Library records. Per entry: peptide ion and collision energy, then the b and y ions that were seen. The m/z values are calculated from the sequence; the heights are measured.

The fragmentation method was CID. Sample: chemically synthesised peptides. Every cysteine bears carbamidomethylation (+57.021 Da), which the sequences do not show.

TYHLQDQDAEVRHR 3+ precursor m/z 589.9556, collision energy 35
* (175.119,0.03) y1
* (258.134,0.01) b4^2+
* (265.118,0.01) b2
* (284.177,0.16) y4^2+
* (312.178,0.02) y2
* (322.164,0.01) b5^2+
* (384.217,0.60) y6^2+
* (402.177,0.25) b3
* (441.731,0.03) y7^2+
* (468.279,0.01) y3
* (505.760,0.39) y8^2+
* (515.261,0.11) b4
* (536.738,0.01) b9^2+
* (563.273,0.13) y9^2+
* (601.260,0.01) b10^2+
* (627.303,0.57) y10^2+
* (643.320,0.05) b5
* (683.845,1.00) y11^2+
* (696.390,0.01) y5
* (752.374,0.70) y12^2+
* (758.347,0.10) b6
* (767.427,0.04) y6
* (797.374,0.07) b13^2+
* (882.454,0.01) y7
* (886.405,0.01) b7
* (1001.432,0.10) b8
* (1010.513,0.01) y8
* (1072.469,0.01) b9
* (1201.512,0.03) b10
* (1456.682,0.01) b12

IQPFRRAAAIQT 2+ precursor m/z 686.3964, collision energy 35
* (242.150,0.14) b2
* (248.124,0.04) y2
* (339.203,0.01) b3
* (361.208,0.02) y3
* (365.714,0.01) y7^2+
* (399.740,0.04) b6^2+
* (432.245,0.04) y4
* (435.259,0.03) b7^2+
* (470.777,0.07) b8^2+
* (486.271,0.01) b4
* (503.282,0.01) y5
* (506.296,0.17) b9^2+
* (517.299,0.01) y9^2+
* (562.838,0.27) b10^2+
* (565.825,0.48) y10^2+
* (574.320,0.01) y6
* (626.867,1.00) b11^2+
* (629.854,0.07) y11^2+
* (642.372,0.08) b5
* (730.421,0.11) y7
* (798.473,0.06) b6
* (869.510,0.03) b7
* (886.522,0.01) y8
* (940.548,0.01) b8
* (1011.585,0.02) b9
* (1033.590,0.01) y9
* (1124.669,0.01) b10
* (1130.643,0.08) y10
* (1252.727,0.01) b11
* (1258.702,0.01) y11

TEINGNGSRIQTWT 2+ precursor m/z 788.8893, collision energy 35
* (231.098,0.02) b2
* (306.145,0.06) y2
* (344.182,0.02) b3
* (407.193,0.06) y3
* (446.238,0.01) y7^2+
* (458.225,0.03) b4
* (465.225,0.01) b9^2+
* (474.749,0.02) y8^2+
* (515.246,0.01) b5
* (521.767,0.01) b10^2+
* (535.251,0.07) y4
* (560.281,0.01) y10^2+
* (585.797,0.04) b11^2+
* (617.302,0.03) y11^2+
* (629.289,0.07) b6
* (636.321,0.12) b12^2+
* (648.335,0.08) y5
* (673.844,0.14) y12^2+
* (686.310,0.12) b7
* (729.360,1.00) b13^2+
* (773.342,0.03) b8
* (804.436,0.04) y6
* (891.468,0.03) y7
* (929.444,0.15) b9
* (948.490,0.13) y8
* (1042.528,0.21) b10
* (1062.533,0.03) y9
* (1119.554,0.07) y10
* (1170.586,0.32) b11
* (1233.597,0.07) y11
* (1271.634,0.21) b12
* (1346.681,0.02) y12
* (1457.713,0.01) b13
* (1475.724,0.01) y13

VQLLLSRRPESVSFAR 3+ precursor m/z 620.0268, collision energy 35
* (175.119,0.04) y1
* (197.116,0.02) y3^2+
* (228.134,0.44) b2
* (246.156,0.03) y2
* (290.166,0.02) y5^2+
* (341.218,0.31) b3
* (393.224,0.07) y3
* (398.203,0.03) y7^2+
* (446.730,0.06) y8^2+
* (454.302,0.14) b4
* (480.257,0.18) y4
* (483.814,0.63) b8^2+
* (524.780,0.36) y9^2+
* (532.340,0.11) b9^2+
* (567.386,0.08) b5
* (579.325,0.29) y5
* (596.862,1.00) b10^2+
* (602.831,0.76) y10^2+
* (640.378,0.12) b11^2+
* (646.347,0.11) y11^2+
* (654.419,0.06) b6
* (666.357,0.66) y6
* (689.912,0.18) b12^2+
* (702.889,0.20) y12^2+
* (733.428,0.65) b13^2+
* (759.431,0.27) y13^2+
* (795.400,0.18) y7
* (810.520,0.16) b7
* (815.973,0.56) y14^2+
* (842.481,0.99) b15^2+
* (880.002,0.12) y15^2+
* (892.452,1.00) y8
* (966.621,0.06) b8
* (1048.553,0.03) y9
* (1063.673,0.01) b9
* (1192.716,0.01) b10
* (1204.655,0.01) y10
* (1291.687,0.01) y11
* (1378.817,0.01) b12
* (1404.771,0.01) y12

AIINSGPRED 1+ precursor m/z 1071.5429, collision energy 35
* (419.188,0.01) y3
* (499.287,0.10) b5
* (516.241,0.12) y4
* (556.309,0.06) b6
* (573.263,0.14) y5
* (653.362,0.01) b7
* (660.295,0.14) y6
* (774.338,0.12) y7
* (809.463,0.38) b8
* (887.422,0.09) y8
* (938.505,1.00) b9
* (1000.506,0.01) y9

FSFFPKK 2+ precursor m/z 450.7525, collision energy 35
* (147.113,0.06) y1
* (235.108,0.31) b2
* (260.168,0.01) y4^2+
* (275.208,0.02) y2
* (333.702,0.11) y5^2+
* (372.261,0.30) y3
* (377.218,0.11) y6^2+
* (377.700,0.11) b6^2+
* (382.176,0.08) b3
* (519.329,0.31) y4
* (529.245,0.05) b4
* (626.297,0.02) b5
* (666.397,1.00) y5
* (753.429,0.30) y6
* (754.392,0.22) b6

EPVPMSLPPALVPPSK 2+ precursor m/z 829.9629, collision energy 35
* (234.145,0.01) y2
* (326.171,0.01) b3
* (331.198,0.02) y3
* (404.750,0.01) y8^2+
* (423.224,0.01) b4
* (428.250,0.46) y4
* (453.276,0.03) y9^2+
* (527.319,0.02) y5
* (553.334,0.01) y11^2+
* (554.264,0.01) b5
* (640.403,0.01) y6
* (641.296,0.03) b6
* (667.381,0.43) y13^2+
* (711.440,0.01) y7
* (716.915,0.13) y14^2+
* (754.380,0.11) b7
* (765.442,0.07) y15^2+
* (808.493,0.07) y8
* (851.433,0.01) b8
* (905.545,1.00) y9
* (948.486,0.02) b9
* (1018.630,0.12) y10
* (1019.523,0.03) b10
* (1105.662,0.15) y11
* (1132.607,0.02) b11
* (1231.676,0.11) b12
* (1236.702,0.02) y12
* (1328.728,0.01) b13
* (1333.755,0.20) y13
* (1432.823,0.01) y14
* (1512.813,0.03) b15
* (1529.876,0.01) y15

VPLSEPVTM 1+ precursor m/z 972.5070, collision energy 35
* (310.213,0.06) b3
* (350.174,0.02) y3
* (397.245,0.06) b4
* (447.227,0.87) y4
* (526.287,1.00) b5
* (576.270,0.07) y5
* (623.340,0.15) b6
* (663.302,0.09) y6
* (722.408,0.55) b7
* (776.386,0.04) y7
* (823.456,0.36) b8
* (873.439,0.25) y8

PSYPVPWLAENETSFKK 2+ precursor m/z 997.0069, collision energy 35
* (348.155,0.06) b3
* (422.276,0.01) y3
* (445.208,0.06) b4
* (509.308,0.02) y4
* (527.264,0.04) y9^2+
* (544.277,0.18) b5
* (610.356,0.04) y5
* (641.329,0.01) b6
* (676.846,0.01) y11^2+
* (725.372,0.51) y12^2+
* (739.398,0.02) y6
* (774.906,0.01) y13^2+
* (823.433,0.65) y14^2+
* (827.409,0.04) b7
* (853.441,0.09) y7
* (904.965,0.41) y15^2+
* (940.493,0.08) b8
* (948.481,0.07) y16^2+
* (982.484,0.07) y8
* (1011.530,0.01) b9
* (1053.521,0.19) y9
* (1140.572,0.03) b10
* (1166.605,0.13) y10
* (1254.615,0.01) b11
* (1352.684,0.04) y11
* (1383.658,0.01) b12
* (1449.737,1.00) y12
* (1484.706,0.01) b13
* (1548.806,0.03) y13
* (1571.738,0.01) b14
* (1645.858,0.18) y14
* (1718.806,0.03) b15
* (1808.922,0.01) y15
* (1846.901,0.02) b16
* (1895.954,0.01) y16